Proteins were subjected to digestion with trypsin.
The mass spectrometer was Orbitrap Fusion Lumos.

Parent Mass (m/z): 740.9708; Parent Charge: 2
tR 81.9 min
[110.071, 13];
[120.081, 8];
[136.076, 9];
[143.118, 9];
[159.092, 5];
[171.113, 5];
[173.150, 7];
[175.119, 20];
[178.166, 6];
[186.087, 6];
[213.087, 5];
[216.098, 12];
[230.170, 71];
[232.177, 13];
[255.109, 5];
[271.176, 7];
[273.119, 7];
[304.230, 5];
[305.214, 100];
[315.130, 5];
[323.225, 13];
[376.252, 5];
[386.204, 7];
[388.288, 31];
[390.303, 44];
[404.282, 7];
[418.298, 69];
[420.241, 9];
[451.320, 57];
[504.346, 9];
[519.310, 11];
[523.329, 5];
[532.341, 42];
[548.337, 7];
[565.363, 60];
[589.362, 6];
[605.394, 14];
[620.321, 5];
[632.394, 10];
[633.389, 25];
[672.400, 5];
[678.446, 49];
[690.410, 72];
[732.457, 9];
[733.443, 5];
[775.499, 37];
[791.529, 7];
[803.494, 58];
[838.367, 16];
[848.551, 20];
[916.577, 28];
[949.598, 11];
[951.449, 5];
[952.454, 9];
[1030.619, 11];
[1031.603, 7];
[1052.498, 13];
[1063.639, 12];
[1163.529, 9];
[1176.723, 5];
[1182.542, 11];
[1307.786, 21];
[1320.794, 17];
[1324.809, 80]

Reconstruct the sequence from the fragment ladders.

Precursor at m/z 740.9708 and 2+, hence neutral mass 1479.927 Da.

The y ladder begins at 19.018 (water plus a proton) and is read from the C-terminus:
y1 451.320: +432.302 = K(+304.21)
y2 565.363: +114.043 = N
y3 678.446: +113.083 = L/I
y4 791.529: +113.083 = L/I
y5 848.551: +57.022 = G
y6 949.598: +101.047 = T
y7 1063.639: +114.041 = N
What remains between the final y ion and the whole peptide (MH+)? 417.30 = L/I with the terminal +304.21

b-ion series, N-terminus onward, starting at 1.007 (a proton):
b1 418.298: +417.291 = L/I with the terminal +304.21
b2 532.341: +114.043 = N
b3 633.389: +101.048 = T
b4 690.410: +57.021 = G
b5 803.494: +113.084 = L/I
b6 916.577: +113.083 = L/I
b7 1030.619: +114.042 = N
Subtracting water and the last b ion from MH+: 432.30 = K(+304.21)

So the match is [TMTpro]-LNTGILNK[TMTpro], and its mass works out to 1479.927 Da. The ladders do not distinguish L from I.

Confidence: 99%
Peaks accounted for: GI-CO internal (143.118) | GI internal (171.113) | NT internal (216.098) | NTG-H2O internal (255.109) | NTG internal (273.119) | whole tag (305.214) | NTGI internal (386.204) | a1 (390.303) | b1 (418.298) | y1 (451.320) | a2 (504.346) | b2 (532.341) | y2-NH3 (548.337) | y2 (565.363) | a3 (605.394) | b3 (633.389) | b4-H2O (672.400) | y3 (678.446) | b4 (690.410) | prec-NH3²⁺ (732.457) | a5 (775.499) | y4 (791.529) | b5 (803.494) | y5 (848.551) | b6 (916.577) | y6 (949.598) | b7 (1030.619) | y7 (1063.639)